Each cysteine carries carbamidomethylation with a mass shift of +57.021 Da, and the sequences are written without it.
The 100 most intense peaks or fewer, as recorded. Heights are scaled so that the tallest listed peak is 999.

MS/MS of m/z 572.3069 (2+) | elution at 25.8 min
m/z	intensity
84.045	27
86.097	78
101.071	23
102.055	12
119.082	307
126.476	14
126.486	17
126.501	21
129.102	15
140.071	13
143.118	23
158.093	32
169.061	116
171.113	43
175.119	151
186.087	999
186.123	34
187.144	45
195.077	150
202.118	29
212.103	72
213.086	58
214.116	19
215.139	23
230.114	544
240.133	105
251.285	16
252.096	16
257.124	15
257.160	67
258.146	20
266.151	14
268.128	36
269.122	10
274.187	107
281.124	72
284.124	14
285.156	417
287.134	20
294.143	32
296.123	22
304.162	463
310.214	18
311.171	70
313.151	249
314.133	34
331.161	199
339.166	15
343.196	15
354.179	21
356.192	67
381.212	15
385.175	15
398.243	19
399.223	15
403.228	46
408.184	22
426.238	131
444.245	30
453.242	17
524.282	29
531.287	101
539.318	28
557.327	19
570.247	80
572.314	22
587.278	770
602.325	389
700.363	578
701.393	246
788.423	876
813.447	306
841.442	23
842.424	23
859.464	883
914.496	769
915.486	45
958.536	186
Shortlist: {"ANVASVAQEVR": "high"}
Chemical formula: C47H82N16O17
Cleavages seen: 9 of 10
Protein's organism: Sordaria macrospora
Order taken from the database: A1-N2
Peaks accounted for:
* 84.045 = imm. E-H2O
* 101.071 = imm. Q
* 102.055 = imm. E
* 143.118 = int. VA-CO
* 158.093 = a2
* 169.061 = b2-NH3
* 171.113 = int. VA
* 175.119 = y1
* 186.087 = b2
* 186.123 = int. NV-CO
* 214.116 = int. NV
* 240.133 = int. VAS-H2O
* 257.160 = a3
* 258.146 = int. VAS
* 268.128 = b3-NH3
* 274.187 = y2
* 285.156 = b3
* 339.166 = b4-NH3
* 356.192 = b4
* 403.228 = y3
* 524.282 = b6-H2O
* 531.287 = y4
* 602.325 = y5
* 701.393 = y6
* 788.423 = y7
* 841.442 = y8-H2O
* 859.464 = y8
* 958.536 = y9
Apparently also in the isolation window: TQTILPADER (2+, m/z 572.30): b2 230.114, y2 304.162, b3 331.161, b4 444.245, b5 557.327, y5 587.278, y6 700.363, y7 813.447, y8 914.496

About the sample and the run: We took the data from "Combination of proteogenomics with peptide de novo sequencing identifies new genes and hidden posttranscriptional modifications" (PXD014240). Material from Sordaria macrospora was analysed. The sample: strain: R19027 (wild type); genotype: wild type; genome: PRJNA391581; material: mycelium; time: 7 days; medium: BMM liquid medium; method: trypsin digestion, pH 8. Digestion of the proteins employed trypsin.